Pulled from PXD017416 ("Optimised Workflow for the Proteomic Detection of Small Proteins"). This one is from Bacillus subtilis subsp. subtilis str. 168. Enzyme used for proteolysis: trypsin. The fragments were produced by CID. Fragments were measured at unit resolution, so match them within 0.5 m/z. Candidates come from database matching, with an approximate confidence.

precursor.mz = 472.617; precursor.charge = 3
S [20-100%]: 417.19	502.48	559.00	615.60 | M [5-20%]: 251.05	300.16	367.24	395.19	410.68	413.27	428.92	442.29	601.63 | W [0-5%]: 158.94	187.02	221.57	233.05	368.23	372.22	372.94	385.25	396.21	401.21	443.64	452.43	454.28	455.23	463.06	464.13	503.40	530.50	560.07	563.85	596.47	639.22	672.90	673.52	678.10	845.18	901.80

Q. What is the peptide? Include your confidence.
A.
1) ADLIFIGRELLR, high

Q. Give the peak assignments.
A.
187.02,b2
300.16,b3
372.22,y6++
385.25,a4
395.19,b4-H2O
396.21,b4-H2O M+1
401.21,y3
410.68,y10+++
413.27,b4
428.92,y7++
502.48,y8++
530.50,y4
559.00,y9++
615.60,y10++
672.90,y11++
673.52,b6

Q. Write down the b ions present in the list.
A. b2, b3, b4 and b6.

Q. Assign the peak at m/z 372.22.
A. Assignment for m/z 372.22: y6++, i.e. the last 6 residues (GRELLR), charge 2+.